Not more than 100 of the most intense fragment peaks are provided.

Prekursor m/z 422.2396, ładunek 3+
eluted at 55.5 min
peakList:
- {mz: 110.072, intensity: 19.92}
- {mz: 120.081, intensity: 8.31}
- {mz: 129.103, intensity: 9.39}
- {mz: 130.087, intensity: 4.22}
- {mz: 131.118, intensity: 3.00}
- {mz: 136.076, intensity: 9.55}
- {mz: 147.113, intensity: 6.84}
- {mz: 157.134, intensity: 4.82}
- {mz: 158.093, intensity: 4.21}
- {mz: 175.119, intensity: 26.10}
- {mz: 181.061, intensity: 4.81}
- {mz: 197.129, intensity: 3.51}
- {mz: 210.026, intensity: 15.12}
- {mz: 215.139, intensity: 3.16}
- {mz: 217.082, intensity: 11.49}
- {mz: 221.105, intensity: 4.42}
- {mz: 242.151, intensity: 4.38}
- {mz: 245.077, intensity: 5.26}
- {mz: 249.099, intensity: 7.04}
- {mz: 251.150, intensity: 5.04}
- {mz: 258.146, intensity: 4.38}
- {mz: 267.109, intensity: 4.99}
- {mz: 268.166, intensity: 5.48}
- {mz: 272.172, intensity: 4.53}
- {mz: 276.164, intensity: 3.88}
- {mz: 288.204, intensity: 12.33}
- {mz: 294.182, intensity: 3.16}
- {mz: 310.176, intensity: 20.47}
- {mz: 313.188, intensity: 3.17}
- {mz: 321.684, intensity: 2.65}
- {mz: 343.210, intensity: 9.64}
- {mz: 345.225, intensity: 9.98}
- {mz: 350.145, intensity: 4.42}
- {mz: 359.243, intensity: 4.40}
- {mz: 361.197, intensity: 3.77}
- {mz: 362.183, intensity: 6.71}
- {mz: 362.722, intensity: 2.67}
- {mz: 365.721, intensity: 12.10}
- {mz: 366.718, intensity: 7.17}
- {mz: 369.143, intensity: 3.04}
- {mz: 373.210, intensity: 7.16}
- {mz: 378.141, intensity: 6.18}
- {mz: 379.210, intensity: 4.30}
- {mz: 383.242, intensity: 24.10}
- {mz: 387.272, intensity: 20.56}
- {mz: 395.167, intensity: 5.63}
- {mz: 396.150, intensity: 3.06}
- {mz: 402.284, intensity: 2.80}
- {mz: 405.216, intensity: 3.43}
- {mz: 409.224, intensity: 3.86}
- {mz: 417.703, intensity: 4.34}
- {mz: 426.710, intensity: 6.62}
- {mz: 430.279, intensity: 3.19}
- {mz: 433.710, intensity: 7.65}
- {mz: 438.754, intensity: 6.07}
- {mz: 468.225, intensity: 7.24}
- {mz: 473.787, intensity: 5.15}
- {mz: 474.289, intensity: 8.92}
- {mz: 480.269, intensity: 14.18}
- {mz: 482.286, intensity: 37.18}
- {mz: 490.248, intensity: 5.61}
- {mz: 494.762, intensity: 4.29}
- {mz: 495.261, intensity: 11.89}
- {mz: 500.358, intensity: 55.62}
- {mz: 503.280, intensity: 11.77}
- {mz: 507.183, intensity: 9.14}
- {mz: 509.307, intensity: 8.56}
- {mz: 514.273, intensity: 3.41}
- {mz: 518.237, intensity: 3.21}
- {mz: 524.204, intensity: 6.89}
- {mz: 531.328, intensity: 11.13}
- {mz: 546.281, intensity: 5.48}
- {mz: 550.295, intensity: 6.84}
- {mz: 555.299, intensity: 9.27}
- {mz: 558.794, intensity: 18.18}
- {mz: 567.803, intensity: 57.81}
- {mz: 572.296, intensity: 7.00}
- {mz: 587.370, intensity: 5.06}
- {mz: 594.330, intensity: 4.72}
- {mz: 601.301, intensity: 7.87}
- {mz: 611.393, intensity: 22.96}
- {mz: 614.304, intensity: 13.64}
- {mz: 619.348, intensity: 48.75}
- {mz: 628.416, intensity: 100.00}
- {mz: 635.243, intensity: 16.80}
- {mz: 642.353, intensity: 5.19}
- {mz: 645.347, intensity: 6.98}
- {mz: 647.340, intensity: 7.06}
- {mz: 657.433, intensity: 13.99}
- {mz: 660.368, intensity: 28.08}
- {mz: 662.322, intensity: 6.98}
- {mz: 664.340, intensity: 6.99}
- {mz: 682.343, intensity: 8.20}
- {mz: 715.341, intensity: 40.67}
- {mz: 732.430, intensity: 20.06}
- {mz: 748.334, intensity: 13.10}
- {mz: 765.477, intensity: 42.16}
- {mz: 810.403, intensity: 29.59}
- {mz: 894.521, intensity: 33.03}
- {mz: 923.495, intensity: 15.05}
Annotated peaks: 175.12 = y1, 288.20 = y2, 387.27 = y3, 500.36 = y4, 628.42 = y5, 765.48 = y6, 383.24 = y6²⁺, 894.52 = y7, 242.15 = b2, 158.09 = y1-NH3, 611.39 = y5-NH3, 438.75 = y7-H2O²⁺, 503.28 = y8-H2O²⁺, 567.80 = y9-NH3²⁺, 748.33 = b6-NH3, 378.14 = internal-EEH-H2O, 379.21 = internal-HQL, 395.17 = internal-EHQ, 396.15 = internal-EEH, 110.07 = imm H
Candidate: LQEEHQLVLR (0.99)
Monoisotopic mass: 1263.6935 Da | Error: +2.7 ppm | Explained intensity: 39% | Backbone bonds with an ion: 8 of 9 | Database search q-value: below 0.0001 | Protein match: Myosin heavy chain, putative (BN1205_040020, B9QL03) | Location: 509-518

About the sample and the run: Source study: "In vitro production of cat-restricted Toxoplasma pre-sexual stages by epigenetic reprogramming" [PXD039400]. The study's record names Homo sapiens and Toxoplasma gondii RH. Recorded for this sample: strain: RH AP2XII-1 mAID / AP2XI-2 mAID; material: infected human foreskin fibroblast cells; genotype: AP2XII-1 and AP2XI-2 conditional double knockdown (auxin-inducible degron); treatment: indole-3-acetic acid (AP2 depletion); time: 48 h; medium: DMEM with 10% fetal bovine serum. The proteins were cleaved with trypsin. Instrument: Q Exactive HF.